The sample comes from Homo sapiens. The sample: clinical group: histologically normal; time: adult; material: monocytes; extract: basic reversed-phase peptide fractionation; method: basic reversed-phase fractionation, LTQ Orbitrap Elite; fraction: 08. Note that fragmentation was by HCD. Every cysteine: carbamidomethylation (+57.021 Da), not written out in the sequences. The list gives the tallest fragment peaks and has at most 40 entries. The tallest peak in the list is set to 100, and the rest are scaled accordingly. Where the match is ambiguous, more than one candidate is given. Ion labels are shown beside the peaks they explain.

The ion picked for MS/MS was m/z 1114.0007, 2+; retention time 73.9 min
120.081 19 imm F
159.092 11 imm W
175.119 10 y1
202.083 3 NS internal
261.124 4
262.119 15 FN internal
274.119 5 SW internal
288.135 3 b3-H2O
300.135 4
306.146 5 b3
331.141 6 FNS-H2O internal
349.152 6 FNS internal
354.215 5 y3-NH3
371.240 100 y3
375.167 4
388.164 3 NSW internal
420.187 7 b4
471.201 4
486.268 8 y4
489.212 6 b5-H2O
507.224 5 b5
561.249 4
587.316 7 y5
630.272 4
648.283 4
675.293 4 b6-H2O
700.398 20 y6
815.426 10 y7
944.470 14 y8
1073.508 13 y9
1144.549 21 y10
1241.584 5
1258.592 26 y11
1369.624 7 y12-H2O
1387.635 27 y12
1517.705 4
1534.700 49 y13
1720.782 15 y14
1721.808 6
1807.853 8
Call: SAFNSWFENAEEDLTDPVR, 99%
Modified residues: none; Formula: C98H139N25O35; Calculated mass: 2225.9865 Da; Intensity explained: 90%; Bond coverage: 15 of 18; From protein: Spectrin alpha chain, non-erythrocytic 1 (SPTAN1, Q13813); Residues: 2101-2119; Observed mass: 2225.987 Da